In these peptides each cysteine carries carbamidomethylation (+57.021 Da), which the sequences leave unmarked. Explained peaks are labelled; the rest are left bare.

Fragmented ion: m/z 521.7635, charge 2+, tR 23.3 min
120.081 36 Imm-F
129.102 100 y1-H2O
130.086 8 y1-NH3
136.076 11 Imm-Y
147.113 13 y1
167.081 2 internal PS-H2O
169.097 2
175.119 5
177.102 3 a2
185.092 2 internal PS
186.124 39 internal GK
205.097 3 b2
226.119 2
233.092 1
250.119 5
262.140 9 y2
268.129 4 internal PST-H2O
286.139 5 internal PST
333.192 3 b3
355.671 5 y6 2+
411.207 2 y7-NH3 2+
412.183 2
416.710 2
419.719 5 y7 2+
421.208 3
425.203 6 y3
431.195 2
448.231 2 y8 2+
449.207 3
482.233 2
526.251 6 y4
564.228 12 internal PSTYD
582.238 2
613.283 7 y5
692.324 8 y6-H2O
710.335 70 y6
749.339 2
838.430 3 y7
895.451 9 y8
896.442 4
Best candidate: FGKPSTYDK (0.99)
Mods: none
Chemical formula: C48H71N11O15
Calculated monoisotopic mass: 1041.5131 Da
Precursor error: -0.6 ppm
Intensity explained: 91%
Cleavages seen: 8 of 8
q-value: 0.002
Observed mass: 1041.512 Da

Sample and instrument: Sample conditions: organism: Metallosphaera javensis and Candidatus Micrarchaeota ARM-1; material: whole cells; treatment: co-culture with symbiont ARM-1. The proteins were cleaved with trypsin. Fragmentation by HCD; spectra measured on Orbitrap Exploris 480.